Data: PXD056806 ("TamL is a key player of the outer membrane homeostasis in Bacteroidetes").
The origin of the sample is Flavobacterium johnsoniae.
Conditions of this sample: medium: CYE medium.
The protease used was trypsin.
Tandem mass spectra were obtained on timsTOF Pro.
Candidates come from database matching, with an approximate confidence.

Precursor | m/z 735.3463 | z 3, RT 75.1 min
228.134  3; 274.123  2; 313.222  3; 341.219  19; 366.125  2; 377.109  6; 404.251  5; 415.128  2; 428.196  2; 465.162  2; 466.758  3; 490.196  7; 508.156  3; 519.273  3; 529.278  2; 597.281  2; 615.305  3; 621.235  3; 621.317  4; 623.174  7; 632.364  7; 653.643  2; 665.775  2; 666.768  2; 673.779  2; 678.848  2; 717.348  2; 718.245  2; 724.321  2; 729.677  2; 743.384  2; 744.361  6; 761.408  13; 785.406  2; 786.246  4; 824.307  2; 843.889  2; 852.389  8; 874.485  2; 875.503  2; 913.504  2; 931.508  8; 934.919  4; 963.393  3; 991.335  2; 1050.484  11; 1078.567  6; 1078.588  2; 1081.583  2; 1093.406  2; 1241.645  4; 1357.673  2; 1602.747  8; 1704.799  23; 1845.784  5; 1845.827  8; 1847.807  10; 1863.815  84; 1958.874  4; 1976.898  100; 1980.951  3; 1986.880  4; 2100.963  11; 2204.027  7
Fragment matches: 228.134 b2, 274.123 internal IC(+57.02), 313.222 a3, 341.219 b3, 404.251 y3, 490.196 internal IC(+57.02)TD, 508.156 internal C(+57.02)TDM, 519.273 y4, 621.317 y10++, 632.364 y5, 678.848 y11++, 729.677 parent-NH3+++, 743.384 y6-H2O, 744.361 y12++, 761.408 y6, 843.889 y14-NH3++, 852.389 y14++, 874.485 y7, 913.504 y8-H2O, 931.508 y8, 963.393 b8, 1078.588 y9, 1241.645 y10, 1602.747 y13, 1845.784 y15-H2O, 1863.815 y15, 1958.874 y16-H2O, 1976.898 y16, 2204.027 parent
Best match: NLIC(+57.02)TDMDYFGIEIDKEK (confident, 99%)
Modifications: carbamidomethylation on C4 | Formula: C96H150N22O33S2 | Calculated monoisotopic mass: 2203.0177 Da | Error: -0.3 ppm | Share of listed intensity explained: 69% | Cleavages seen: 14 of 17 | Organism: Flavobacterium johnsoniae | Residues the ladder does not order: N1-L2, K16-K18